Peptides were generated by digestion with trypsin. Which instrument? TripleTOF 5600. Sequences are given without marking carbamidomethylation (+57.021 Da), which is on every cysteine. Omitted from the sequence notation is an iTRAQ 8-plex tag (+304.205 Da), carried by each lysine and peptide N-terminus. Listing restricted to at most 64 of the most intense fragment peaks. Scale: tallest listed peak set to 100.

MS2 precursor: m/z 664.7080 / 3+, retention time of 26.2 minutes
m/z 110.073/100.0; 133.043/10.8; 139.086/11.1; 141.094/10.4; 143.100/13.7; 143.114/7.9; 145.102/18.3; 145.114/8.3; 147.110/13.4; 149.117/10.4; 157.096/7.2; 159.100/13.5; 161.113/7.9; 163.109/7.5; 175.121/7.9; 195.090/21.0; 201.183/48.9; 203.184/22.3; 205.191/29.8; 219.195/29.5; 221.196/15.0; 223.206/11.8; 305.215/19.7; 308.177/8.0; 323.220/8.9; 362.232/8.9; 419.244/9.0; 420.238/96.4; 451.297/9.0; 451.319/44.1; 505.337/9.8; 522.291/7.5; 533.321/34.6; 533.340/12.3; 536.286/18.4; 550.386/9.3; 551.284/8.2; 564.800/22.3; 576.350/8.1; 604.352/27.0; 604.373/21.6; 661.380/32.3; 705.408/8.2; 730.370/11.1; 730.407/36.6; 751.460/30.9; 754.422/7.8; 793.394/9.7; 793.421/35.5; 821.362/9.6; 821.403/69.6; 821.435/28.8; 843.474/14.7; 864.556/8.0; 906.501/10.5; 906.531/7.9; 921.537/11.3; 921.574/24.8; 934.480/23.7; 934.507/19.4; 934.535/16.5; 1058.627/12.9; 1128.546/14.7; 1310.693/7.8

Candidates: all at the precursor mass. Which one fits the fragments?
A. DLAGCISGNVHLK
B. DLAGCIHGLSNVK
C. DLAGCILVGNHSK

The answer is DLAGCIHGLSNVK, option B. Per candidate, the matched b and y ions number 9 for A, 15 for B and 9 for C.

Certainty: high, 99%
Peaks accounted for: 451.319 is y(1), 550.386 is y(2), 751.460 is y(4), 864.556 is y(5), 921.574 is y(6), 1058.627 is y(7), 730.407 is y(11)(2+), 420.238 is b(1), 533.321 is b(2), 604.352 is b(3), 661.380 is b(4), 821.403 is b(5), 934.507 is b(6), 536.286 is b(7)(2+), 564.800 is b(8)(2+), 1310.693 is b(10)-18, 505.337 is a(2), 793.421 is a(5), 906.501 is a(6), 195.090 is HG internal, 110.073 is H immonium, 133.043 is C(cam) immonium, 305.215 is whole tag